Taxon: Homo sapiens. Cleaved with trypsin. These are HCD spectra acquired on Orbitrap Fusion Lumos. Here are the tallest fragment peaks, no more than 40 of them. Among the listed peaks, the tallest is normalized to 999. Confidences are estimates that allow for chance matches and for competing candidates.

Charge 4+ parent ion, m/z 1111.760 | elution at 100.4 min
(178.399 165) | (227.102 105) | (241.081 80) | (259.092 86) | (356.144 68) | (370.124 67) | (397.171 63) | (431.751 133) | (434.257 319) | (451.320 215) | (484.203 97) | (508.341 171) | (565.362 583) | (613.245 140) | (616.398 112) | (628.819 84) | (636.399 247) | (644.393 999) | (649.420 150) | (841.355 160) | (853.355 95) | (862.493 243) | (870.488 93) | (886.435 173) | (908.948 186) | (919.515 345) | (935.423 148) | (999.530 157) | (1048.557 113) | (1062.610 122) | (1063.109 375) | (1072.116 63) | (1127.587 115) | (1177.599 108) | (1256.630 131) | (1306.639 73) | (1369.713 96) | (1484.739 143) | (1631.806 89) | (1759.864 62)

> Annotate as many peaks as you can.
451.320 [y(1)], 508.341 [y(2)], 565.362 [y(3)], 636.399 [y(4)], 862.493 [y(6)], 431.751 [y(6)++], 919.515 [y(7)], 1048.557 [y(8)], 1177.599 [y(9)], 1306.639 [y(10)], 935.423 [y(15)++], 434.257 [b(1)], 644.393 [b(3)], 870.488 [b(5)], 999.530 [b(6)], 1127.587 [b(7)], 1256.630 [b(8)], 1369.713 [b(9)], 1484.739 [b(10)], 1631.806 [b(11)], 1759.864 [b(12)], 886.435 [y(15)-H3PO4++], 616.398 [a(3)], 227.102 [internal PE], 241.081 [internal EE-H2O], 259.092 [internal EE], 356.144 [internal PEE], 484.203 [internal PEEQ], 613.245 [internal PEEQE]

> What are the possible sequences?
[+304.2071]-EPIPEEQELDFQGLEEEEEPS[+79.9663]EGLEEEGPEAGGK[+304.2071]
Confidence: near certain

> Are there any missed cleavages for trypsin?
Zero missed sites.

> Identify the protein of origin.
GRB10-interacting GYF protein 1 (GIGYF1, O75420), residues 321 to 354.